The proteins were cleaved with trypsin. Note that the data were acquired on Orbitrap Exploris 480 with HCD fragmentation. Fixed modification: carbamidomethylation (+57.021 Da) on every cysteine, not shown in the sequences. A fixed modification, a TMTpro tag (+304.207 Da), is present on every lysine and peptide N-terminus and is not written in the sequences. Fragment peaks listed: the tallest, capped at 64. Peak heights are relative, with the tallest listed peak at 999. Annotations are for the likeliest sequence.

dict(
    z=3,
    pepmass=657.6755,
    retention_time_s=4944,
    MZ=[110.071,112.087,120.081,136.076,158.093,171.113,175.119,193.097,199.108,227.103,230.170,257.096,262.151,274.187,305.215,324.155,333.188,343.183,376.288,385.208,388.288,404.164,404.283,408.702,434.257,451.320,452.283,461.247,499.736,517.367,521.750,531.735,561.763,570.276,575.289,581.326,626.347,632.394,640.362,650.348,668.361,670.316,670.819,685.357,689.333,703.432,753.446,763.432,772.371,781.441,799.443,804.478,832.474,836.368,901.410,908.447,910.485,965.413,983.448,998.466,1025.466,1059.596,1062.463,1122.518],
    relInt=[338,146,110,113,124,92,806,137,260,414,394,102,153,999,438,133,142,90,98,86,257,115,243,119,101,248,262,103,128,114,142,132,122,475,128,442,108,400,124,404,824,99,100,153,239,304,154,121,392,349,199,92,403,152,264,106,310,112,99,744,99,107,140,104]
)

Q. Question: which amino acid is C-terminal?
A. Arginine, i.e. R.

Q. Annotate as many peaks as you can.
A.
- y1 +R, 175.119
- y5, 685.357
- y5(2+), 343.183
- y6(2+) +M, 408.702
- y8(2+) +PE, 521.750
- y9(2+) +P, 570.276
- y11(2+) +AE, 670.316
- b1 +V, 404.283
- b2 +L, 517.367
- b3 +D, 632.394
- b4 +A, 703.432
- b5 +E, 832.474
- y1-NH3, 158.093
- y8-NH3, 1025.466
- y9-NH3, 1122.518
- y9-NH3(2+), 561.763
- a1, 376.288
- a5, 804.478
- EPP internal, 324.155
- imm. R-NH3, 112.087
- tag ion, 305.215
- y11(2+) M+1, 670.819

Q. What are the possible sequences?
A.
#1 VLDAEPPEMPPCRR [near certain]
Apparently also in the isolation window: FESLEPEM[Oxidation]NNQASR, charge 3, m/z 657.98; its peaks: y2 262.151, y3 333.188, y4 461.247, y5 575.289, b2 581.326, b3 668.361, y6 689.333, b4 781.441, y7 836.368, b5 910.485, y8 965.413, y9 1062.463